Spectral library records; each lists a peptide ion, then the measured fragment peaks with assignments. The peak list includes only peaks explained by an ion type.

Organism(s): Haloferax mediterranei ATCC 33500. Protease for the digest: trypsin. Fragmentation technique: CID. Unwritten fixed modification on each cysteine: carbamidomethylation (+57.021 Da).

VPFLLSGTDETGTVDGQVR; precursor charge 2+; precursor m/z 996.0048
[570.366] 999 = b5+
[987.495] 815 = p-NH3++
[1421.643] 762 = y14+
[574.289] 702 = y5+
[344.195] 654 = b3+
[459.265] 642 = y4+
[457.280] 623 = b4+
[542.364] 588 = a5+
[986.983] 486 = p-H2O++
[1061.513] 375 = y10+
[70.063] 368 = immonium P
[831.431] 362 = y8+
[639.388] 359 = b6-H2O+
[657.393] 326 = b6+
[1160.587] 318 = b11+
[711.324] 285 = y14++
[72.078] 285 = immonium V
[1176.551] 222 = y11+
[120.079] 200 = immonium F
[1532.735] 197 = b15+
Match confidence: firm